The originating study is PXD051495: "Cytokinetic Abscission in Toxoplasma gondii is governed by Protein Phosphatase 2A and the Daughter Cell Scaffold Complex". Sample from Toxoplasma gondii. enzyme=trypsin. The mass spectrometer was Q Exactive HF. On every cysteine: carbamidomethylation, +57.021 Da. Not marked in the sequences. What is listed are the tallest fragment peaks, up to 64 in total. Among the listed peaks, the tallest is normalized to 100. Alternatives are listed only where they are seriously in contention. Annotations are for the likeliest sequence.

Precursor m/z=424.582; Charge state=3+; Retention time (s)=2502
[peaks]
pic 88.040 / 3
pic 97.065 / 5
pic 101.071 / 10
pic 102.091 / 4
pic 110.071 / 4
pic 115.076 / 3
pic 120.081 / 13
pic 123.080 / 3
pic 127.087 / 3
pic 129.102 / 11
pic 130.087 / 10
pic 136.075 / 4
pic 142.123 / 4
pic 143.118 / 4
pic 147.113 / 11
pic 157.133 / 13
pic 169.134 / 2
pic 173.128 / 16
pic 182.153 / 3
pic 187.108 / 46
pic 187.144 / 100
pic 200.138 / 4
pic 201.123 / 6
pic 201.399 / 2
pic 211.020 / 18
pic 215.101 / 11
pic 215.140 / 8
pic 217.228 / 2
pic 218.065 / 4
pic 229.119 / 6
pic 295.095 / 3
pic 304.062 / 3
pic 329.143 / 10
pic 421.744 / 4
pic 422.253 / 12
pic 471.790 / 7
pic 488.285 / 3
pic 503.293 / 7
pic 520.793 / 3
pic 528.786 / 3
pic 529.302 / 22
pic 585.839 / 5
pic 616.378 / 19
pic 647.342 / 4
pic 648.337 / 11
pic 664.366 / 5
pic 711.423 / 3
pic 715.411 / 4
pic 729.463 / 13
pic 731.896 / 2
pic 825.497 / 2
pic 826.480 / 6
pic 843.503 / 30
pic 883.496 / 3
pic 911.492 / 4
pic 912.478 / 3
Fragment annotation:
m/z 147.113: y1
m/z 503.293: y4
m/z 616.378: y5
m/z 729.463: y6
m/z 843.503: y7
m/z 422.253: y7(2+)
m/z 471.790: y8(2+)
m/z 529.302: y9(2+)
m/z 585.839: y10(2+)
m/z 215.140: b2
m/z 129.102: y1-H2O
m/z 130.087: y1-NH3
m/z 825.497: y7-H2O
m/z 826.480: y7-NH3
m/z 520.793: y9-NH3(2+)
m/z 187.144: a2
m/z 187.108: int(DV-CO)
m/z 201.123: int(ID-CO)
m/z 215.101: int(DV)
m/z 229.119: int(ID)
m/z 329.143: int(DVN)
m/z 88.040: imm. D
Likeliest peptide: TIDVNLLRAEK, firm, 99%
PTMs: none
Formula: C55H98N16O18
Monoisotopic mass: 1270.7245 Da
Share of listed intensity explained: 66%
Bond coverage: 8 of 10
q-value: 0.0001
Species: Toxoplasma gondii
Order not shown by the fragments: R8-E10